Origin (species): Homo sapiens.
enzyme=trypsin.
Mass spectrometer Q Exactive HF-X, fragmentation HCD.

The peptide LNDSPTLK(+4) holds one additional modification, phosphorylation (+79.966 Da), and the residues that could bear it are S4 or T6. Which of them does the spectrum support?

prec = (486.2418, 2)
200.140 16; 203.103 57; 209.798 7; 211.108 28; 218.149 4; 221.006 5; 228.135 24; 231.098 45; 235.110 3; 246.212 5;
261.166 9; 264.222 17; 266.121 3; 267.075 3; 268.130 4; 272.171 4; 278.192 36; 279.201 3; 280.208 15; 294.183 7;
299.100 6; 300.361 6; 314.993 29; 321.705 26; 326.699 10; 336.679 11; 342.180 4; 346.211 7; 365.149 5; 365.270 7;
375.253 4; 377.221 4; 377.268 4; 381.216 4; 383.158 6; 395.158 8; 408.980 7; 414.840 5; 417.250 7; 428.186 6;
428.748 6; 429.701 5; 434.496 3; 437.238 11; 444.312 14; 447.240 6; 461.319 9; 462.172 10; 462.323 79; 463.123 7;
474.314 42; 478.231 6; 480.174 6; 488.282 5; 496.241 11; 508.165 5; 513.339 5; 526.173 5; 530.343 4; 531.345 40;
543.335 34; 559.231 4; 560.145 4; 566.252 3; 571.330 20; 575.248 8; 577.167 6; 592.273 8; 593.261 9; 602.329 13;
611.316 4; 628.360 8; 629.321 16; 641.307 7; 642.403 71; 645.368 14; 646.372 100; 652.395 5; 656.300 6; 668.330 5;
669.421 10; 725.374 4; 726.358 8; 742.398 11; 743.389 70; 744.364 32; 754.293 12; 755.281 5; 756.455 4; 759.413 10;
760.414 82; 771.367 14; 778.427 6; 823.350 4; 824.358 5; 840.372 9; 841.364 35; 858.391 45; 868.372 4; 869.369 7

The modification resides on S4; written in full, LNDS(ph)PTLK(+4). Compatible with y3+ at 365.270 and y4+ at 462.323: S4. Not compatible: T6.

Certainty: 0.99
Matched peaks:
200.140 → a2+
211.108 → b2-NH3+
228.135 → b2+
246.212 → y2-H2O+
264.222 → y2+
365.270 → y3+
429.701 → y7++
444.312 → y4-H2O+
462.323 → y4+
531.345 → y5-H3PO4+
611.316 → y5-H2O+
629.321 → y5+
646.372 → y6-H3PO4+
760.414 → y7-H3PO4+
841.364 → y7-NH3+
858.391 → y7+